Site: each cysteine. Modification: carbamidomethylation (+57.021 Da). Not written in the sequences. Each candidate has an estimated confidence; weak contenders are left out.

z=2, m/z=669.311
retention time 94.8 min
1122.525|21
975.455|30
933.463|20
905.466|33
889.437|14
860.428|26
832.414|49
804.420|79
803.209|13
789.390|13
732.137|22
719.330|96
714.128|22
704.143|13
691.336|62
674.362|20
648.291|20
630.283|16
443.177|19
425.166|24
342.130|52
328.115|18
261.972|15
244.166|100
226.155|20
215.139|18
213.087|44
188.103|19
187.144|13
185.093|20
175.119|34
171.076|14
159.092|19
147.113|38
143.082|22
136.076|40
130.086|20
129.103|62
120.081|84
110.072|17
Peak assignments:
175.119,y1
674.362,y5
789.390,y6
860.428,y7
975.455,y8
1122.525,y9
188.103,a2
120.081,imm. F
159.092,imm. W
Rank 1: NTFDADELWAR (secure, 99%)
Calculated monoisotopic mass: 1336.6048 Da; Explained intensity: 21%; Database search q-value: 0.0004; Measured neutral mass: 1336.607 Da; Residues the ladder does not order: N1-T2, E7-A10

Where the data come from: Sample: Mus musculus. Experimental condition: strain: C57BL/6J; material: isolated lung alveolar type 2 cells; genotype: wild type (WT/CreERT). The protease here was trypsin. The fragmentation method was HCD, and the measurements were made on Q Exactive HF.